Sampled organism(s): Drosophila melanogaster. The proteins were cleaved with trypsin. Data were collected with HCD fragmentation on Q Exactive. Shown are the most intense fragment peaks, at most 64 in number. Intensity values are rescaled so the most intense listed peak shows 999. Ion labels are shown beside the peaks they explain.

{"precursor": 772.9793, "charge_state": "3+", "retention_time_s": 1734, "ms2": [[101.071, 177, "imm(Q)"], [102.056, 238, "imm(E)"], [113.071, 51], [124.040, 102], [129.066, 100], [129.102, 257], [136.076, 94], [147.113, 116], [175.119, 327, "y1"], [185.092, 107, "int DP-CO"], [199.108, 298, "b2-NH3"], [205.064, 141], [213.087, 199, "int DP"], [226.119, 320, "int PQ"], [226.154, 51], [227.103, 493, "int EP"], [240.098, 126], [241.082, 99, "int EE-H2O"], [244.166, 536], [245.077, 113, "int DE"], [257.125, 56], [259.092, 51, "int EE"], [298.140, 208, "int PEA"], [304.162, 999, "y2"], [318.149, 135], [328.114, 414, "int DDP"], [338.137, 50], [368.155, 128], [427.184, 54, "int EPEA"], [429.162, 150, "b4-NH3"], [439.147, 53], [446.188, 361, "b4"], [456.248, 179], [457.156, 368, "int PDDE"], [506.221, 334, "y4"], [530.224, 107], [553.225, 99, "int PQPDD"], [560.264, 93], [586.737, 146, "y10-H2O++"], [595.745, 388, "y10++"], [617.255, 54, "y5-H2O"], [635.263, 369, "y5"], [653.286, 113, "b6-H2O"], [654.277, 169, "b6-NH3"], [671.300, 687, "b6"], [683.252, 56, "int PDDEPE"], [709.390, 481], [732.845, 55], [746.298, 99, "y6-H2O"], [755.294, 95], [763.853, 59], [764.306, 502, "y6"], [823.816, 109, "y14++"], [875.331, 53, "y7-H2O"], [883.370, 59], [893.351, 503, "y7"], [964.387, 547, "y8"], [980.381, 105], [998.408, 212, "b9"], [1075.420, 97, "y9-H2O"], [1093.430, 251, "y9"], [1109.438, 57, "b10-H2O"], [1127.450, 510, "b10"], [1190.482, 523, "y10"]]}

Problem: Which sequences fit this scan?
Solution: KSDDPQPDDEPEAEEESDER
Confidence: confident, 99%

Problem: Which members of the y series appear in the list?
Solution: y1, y2, y4, y5, y6, y7, y8, y9, y10 and y14.

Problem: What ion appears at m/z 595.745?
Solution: Peak m/z 595.745 -> y10++: the last 10 residues (PEAEEESDER), charge 2+.

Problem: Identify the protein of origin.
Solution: SD17909p (Cnx99A, Q86P47), residues 601 to 620.